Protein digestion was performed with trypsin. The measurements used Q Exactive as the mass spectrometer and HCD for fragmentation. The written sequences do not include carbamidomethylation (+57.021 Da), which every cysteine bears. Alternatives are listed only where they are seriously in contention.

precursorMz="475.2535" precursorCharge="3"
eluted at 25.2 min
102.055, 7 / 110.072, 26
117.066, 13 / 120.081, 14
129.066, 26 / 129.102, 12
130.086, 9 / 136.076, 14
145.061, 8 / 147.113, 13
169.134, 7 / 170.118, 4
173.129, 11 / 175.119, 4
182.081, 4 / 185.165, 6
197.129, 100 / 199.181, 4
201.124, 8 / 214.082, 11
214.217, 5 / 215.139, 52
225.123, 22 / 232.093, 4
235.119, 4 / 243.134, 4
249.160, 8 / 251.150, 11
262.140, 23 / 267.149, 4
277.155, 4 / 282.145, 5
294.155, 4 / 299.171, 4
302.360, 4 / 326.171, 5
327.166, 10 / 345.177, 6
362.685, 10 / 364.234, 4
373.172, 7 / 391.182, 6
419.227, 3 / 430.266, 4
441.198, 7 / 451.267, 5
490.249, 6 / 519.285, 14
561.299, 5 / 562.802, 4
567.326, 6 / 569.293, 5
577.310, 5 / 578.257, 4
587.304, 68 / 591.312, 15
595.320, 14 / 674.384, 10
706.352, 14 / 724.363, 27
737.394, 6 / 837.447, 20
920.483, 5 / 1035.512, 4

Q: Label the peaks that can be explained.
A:
- a1, 102.055
- H immonium, 110.072
- internal GS-CO, 117.066
- y1-H2O, 129.102
- y1-NH3, 130.086
- internal GS, 145.061
- y1, 147.113
- internal PV-CO, 169.134
- internal SL-CO, 173.129
- internal PV, 197.129
- internal SL, 201.124
- internal GSS-H2O, 214.082
- a2, 215.139
- b2-H2O, 225.123
- internal GSS, 232.093
- internal HP, 235.119
- b2, 243.134
- internal LH, 251.150
- y2, 262.140
- b3-H2O, 282.145
- y5²⁺, 294.155
- internal PVE, 326.171
- internal IGSS, 345.177
- y6²⁺, 362.685
- internal LLH, 364.234
- y3-H2O, 373.172
- y3, 391.182
- b8²⁺, 419.227
- internal PVED, 441.198
- internal SLLH, 451.267
- y4, 490.249
- y9²⁺, 519.285
- y10²⁺, 562.802
- b6-H2O, 569.293
- b6, 587.304
- y11²⁺, 591.312
- y6-H2O, 706.352
- y6, 724.363
- b8, 837.447

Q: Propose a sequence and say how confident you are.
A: EIGSSLLHPVEDK
P(correct): 0.99

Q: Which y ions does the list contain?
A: y1, y2, y3, y4, y5, y6, y9, y10 and y11.

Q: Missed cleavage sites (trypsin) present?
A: No site was missed.

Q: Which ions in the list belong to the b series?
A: b2, b6 and b8.